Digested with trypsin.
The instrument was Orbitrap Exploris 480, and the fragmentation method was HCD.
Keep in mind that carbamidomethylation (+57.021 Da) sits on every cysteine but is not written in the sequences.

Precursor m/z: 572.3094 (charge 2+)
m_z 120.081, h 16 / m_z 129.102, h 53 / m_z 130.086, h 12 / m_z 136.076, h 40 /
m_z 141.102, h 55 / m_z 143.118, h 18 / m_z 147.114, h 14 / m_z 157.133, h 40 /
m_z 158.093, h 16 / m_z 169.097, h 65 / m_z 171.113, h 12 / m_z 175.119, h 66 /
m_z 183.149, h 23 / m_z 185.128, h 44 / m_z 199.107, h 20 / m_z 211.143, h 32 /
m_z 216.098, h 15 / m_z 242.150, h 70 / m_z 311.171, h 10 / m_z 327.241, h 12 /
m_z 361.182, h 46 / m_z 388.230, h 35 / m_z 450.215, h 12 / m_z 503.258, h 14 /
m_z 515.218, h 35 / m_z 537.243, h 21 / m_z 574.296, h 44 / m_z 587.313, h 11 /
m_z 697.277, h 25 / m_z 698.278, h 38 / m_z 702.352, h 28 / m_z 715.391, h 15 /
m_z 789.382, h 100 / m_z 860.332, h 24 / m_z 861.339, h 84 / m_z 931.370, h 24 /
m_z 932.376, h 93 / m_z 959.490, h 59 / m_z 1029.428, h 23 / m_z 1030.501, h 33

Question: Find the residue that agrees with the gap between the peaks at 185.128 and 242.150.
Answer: Spacing 57.022 -> glycine (G), residue mass 57.021.

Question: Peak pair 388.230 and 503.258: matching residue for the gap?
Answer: Between the peaks lies a gap of 115.028, matching aspartate (D), for which the residue mass is 115.027.

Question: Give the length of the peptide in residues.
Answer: Residues: 12.

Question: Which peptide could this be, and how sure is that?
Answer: IAGLSQADAAAR
Conf.: near certain, 99%

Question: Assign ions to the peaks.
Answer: y8 (789.382), b3 (242.150), y1 (175.119), y10 (959.490), y6 (574.296), b2 (185.128), a2 (157.133), y4 (388.230), y7 (702.352), y1-NH3 (158.093), y5 (503.258)
Looks chimeric with: LPAYCSSMGR/2 at m/z 571.26, with b2 (211.143), y4 (450.215), y5 (537.243), y6 (697.277), y8 (931.370)